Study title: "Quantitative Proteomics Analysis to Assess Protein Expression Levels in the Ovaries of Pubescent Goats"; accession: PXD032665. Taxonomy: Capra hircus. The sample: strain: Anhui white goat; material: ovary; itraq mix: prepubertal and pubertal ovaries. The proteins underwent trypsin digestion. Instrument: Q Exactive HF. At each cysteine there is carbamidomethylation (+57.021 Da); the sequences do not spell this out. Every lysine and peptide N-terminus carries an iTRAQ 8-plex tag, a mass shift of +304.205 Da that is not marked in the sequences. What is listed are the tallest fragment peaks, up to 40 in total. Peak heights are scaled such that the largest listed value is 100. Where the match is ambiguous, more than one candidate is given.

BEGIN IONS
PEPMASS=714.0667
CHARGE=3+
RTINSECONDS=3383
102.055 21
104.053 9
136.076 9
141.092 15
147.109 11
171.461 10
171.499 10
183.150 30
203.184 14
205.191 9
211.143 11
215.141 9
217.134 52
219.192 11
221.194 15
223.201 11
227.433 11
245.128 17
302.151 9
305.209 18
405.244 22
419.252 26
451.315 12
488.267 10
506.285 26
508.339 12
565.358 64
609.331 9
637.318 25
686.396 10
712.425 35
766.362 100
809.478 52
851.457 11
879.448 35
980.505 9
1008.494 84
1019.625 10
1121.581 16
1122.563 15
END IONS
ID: NSMEIEIPLPFGGK (prob. 99%)
Modified residues: only the fixed ones; Elemental formula: C83[13C]14H158N22[15N]2O27S; Error: -3.6 ppm; Matched intensity: 81%; Cleavages seen: 12 of 13; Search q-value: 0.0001; Measured neutral mass: 2139.178 Da; Order not shown by the fragments: P8-L9
Annotated peaks:
  102.055 imm E
  104.053 imm M
  183.150 int. IP-CO
  211.143 int. IP
  217.134 int. PF-CO
  245.128 int. PF
  302.151 int. PFG
  305.209 whole tag
  405.244 y5++
  419.252 b1+
  451.315 y1+
  488.267 b2-H2O+
  506.285 b2+
  508.339 y2+
  565.358 y3+
  609.331 a3+
  637.318 b3+
  712.425 y4+
  766.362 b4+
  809.478 y5+
  851.457 a5+
  879.448 b5+
  1008.494 b6+
  1019.625 y7+
  1121.581 b7+